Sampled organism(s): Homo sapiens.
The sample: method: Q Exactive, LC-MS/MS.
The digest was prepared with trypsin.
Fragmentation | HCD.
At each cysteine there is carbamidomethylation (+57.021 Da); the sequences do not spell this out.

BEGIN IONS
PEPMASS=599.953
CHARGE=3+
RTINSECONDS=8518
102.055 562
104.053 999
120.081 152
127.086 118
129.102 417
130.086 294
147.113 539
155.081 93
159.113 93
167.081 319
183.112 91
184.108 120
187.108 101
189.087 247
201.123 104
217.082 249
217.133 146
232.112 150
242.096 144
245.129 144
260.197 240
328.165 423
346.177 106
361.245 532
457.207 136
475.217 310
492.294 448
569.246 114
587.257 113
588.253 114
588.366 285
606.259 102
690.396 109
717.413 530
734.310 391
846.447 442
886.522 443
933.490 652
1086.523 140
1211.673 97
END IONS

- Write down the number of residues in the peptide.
  15 amino acid residues.

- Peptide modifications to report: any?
  No, none.

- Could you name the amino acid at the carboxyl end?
  Lysine (K)

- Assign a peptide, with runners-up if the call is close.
  QMPFTEMSEENITIK (0.99)

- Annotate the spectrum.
  147.113  y1
260.197  y2
361.245  y3
588.366  y5
717.413  y6
846.447  y7
933.490  y8
734.310  b6
129.102  y1-18
130.086  y1-17
242.096  b2-18
587.257  b5-18
588.253  b5-17
232.112  a2
189.087  internal-SE-28
217.082  internal-SE
217.133  internal-PF-28
245.129  internal-PF
328.165  internal-PFT-18
346.177  internal-PFT
475.217  internal-PFTE
606.259  internal-PFTEM
102.055  imm. E
104.053  imm. M
120.081  imm. F

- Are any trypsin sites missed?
  Count: 0.

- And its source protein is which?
  DNA mismatch repair protein Msh2 (MSH2, P43246), residues 893 to 907.

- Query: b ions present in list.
  b6.

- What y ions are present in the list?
  y1, y2, y3, y5, y6, y7 and y8.